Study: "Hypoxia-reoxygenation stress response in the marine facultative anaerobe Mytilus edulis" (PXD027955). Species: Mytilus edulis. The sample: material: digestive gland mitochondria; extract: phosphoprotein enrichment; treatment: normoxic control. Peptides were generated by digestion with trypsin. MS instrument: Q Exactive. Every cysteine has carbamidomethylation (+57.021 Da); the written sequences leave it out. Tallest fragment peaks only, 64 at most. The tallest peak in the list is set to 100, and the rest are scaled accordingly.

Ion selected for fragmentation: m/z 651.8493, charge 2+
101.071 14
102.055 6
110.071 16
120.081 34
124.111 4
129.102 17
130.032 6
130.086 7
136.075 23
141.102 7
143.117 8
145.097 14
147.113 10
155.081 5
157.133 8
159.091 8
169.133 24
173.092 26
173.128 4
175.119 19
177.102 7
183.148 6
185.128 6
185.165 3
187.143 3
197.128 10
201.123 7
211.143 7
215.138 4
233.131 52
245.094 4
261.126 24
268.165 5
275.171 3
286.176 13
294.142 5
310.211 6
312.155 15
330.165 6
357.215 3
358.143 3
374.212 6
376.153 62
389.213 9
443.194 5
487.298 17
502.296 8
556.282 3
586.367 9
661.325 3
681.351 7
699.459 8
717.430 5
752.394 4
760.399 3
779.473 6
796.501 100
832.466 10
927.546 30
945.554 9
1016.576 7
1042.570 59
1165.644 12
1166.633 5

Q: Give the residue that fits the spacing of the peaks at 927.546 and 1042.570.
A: The interval measures 115.024 and matches aspartate (D), residue mass 115.027.

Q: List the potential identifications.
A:
1) M[Oxidation]IDMPLVLQAR (prob. 99%)

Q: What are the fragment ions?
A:
m/z 101.071: Imm-Q
m/z 175.119: y1
m/z 183.148: int PL-CO
m/z 197.128: b2-CH4SO
m/z 211.143: int PL
m/z 233.131: a2
m/z 261.126: b2
m/z 310.211: int PLV
m/z 312.155: b3-CH4SO
m/z 358.143: b3-H2O
m/z 374.212: y3
m/z 376.153: b3
m/z 443.194: b4-CH4SO
m/z 487.298: y4
m/z 586.367: y5
m/z 779.473: y7-NH3
m/z 796.501: y7
m/z 927.546: y8
m/z 1042.570: y9
Another precursor seems to contribute: TAIAIDTIINQK, charge 2, m/z 650.88; its peaks: y1 147.113, b2 173.092, y2 275.171, b3 286.176, b4 357.215, y3 389.213, y4 502.296